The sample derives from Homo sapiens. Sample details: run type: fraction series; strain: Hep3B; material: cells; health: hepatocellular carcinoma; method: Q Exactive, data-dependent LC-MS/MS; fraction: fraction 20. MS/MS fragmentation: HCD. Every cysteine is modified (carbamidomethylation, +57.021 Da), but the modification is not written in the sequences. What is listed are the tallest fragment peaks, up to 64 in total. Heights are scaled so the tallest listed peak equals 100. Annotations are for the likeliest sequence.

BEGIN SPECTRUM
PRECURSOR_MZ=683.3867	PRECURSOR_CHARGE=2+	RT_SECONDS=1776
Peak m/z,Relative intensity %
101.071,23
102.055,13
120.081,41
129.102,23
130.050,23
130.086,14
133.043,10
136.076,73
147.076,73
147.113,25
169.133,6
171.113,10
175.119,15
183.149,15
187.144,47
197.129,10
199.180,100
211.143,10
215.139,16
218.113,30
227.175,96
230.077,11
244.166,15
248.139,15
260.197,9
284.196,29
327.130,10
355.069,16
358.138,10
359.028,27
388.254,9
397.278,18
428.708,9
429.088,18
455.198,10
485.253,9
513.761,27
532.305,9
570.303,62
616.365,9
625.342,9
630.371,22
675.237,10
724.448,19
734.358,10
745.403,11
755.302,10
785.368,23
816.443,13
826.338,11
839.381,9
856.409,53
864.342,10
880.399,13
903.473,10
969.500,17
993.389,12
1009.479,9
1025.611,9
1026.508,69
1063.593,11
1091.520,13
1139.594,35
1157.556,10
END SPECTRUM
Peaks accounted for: [(129.102, "y1-H2O"), (130.086, "y1-NH3"), (133.043, "C(cam) immonium"), (147.113, "y1"), (171.113, "int. LG"), (199.180, "a2"), (227.175, "b2"), (260.197, "y2"), (284.196, "int. LLG"), (397.278, "b4"), (428.708, "y7++"), (485.253, "y8++"), (513.761, "y9++"), (570.303, "y10++"), (625.342, "y5"), (785.368, "y6"), (839.381, "y7-NH3"), (856.409, "y7"), (969.500, "y8"), (1009.479, "y9-NH3"), (1026.508, "y9"), (1139.594, "y10")]
Top candidate: LLLGLACNHNLK
Estimated confidence: high, 99%
Modified residues: only the fixed ones
Elemental formula: C60H104N18O16S
Mass error: -0.7 ppm
Intensity explained: 47%
Bonds covered: 8 of 11
Protein's organism: Homo sapiens
Residues whose order the peaks leave open: N8-N10